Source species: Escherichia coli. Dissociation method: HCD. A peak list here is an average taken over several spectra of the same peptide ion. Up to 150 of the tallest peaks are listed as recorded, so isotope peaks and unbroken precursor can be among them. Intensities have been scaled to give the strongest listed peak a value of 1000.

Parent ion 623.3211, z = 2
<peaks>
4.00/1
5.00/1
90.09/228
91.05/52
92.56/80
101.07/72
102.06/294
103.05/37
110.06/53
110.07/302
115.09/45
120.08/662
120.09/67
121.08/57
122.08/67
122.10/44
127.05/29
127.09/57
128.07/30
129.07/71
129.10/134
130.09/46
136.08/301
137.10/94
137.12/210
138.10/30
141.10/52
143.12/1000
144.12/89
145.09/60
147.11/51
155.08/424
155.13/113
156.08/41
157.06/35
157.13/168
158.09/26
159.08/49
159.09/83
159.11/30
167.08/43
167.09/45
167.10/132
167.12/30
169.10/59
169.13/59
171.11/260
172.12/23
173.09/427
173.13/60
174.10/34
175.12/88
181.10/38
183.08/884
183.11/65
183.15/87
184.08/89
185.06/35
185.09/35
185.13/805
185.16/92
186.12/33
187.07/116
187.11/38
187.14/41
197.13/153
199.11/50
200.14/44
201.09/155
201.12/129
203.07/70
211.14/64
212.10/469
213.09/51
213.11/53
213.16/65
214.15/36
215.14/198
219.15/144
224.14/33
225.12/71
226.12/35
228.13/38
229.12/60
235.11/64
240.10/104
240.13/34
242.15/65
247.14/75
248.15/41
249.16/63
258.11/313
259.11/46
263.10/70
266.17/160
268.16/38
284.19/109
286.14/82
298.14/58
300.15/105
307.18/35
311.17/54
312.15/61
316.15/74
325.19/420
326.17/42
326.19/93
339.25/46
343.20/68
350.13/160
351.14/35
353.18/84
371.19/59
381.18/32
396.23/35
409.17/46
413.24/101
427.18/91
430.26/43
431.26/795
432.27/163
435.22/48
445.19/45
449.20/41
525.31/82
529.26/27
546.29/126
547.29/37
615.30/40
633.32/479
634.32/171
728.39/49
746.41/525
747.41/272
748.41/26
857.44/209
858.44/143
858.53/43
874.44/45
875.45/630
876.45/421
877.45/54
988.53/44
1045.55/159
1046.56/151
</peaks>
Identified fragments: 185.13 y1 | 284.19 y2 | 431.26 y3 | 546.29 y4 | 633.32 y5 | 746.41 y6 | 875.45 y7 | 988.53 y8 | 1045.55 y9 | 201.09 b2 | 258.11 b3 | 371.19 b4 | 167.12 y1-H2O | 529.26 y4-NH3 | 728.39 y6-H2O | 857.44 y7-H2O | 183.08 b2-H2O | 240.10 b3-H2O | 353.18 b4-H2O | 102.06 a1 | 173.09 a2 | 343.20 a4 | 101.07 internal-AG-CO | 129.07 internal-AG | 143.12 internal-GI-CO | 171.11 internal-GI | 173.13 internal-LS-CO | 183.11 internal-LS-H2O | 185.06 internal-SD-H2O | 201.12 internal-LS | 203.07 internal-SD | 219.15 internal-FV-CO | 235.11 internal-DF-CO | 242.15 internal-AGI | 247.14 internal-FV | 263.10 internal-DF | 298.14 internal-LSD-H2O | 300.15 internal-GIE | 316.15 internal-LSD | 350.13 internal-SDF | 413.24 internal-GIEL | 445.19 internal-ELSD | 449.20 internal-SDFV | 120.08 immonium F | 121.08 immonium F isotope | 144.12 internal-GI-CO isotope | 172.12 internal-GI isotope | 174.10 a2 isotope | 184.08 b2-H2O isotope | 259.11 b3 isotope | 351.14 internal-SDF isotope | 432.27 y3 isotope | 547.29 y4 isotope | 634.32 y5 isotope | 747.41 y6 isotope | 748.41 y6 2nd isotope | 858.44 y7-H2O isotope | 876.45 y7 isotope | 877.45 y7 2nd isotope | 1046.56 y9 isotope
Peptide: EAGIELSDFVR[Label:13C(6)15N(4)]
Confidence in the match: confident
Other contenders: none close
Mods: a heavy SILAC label on R11
Chemical formula: C48[13C]6H86N10[15N]4O19
Calculated mass: 1244.6276 Da
Stretches of unproven order: E1-A2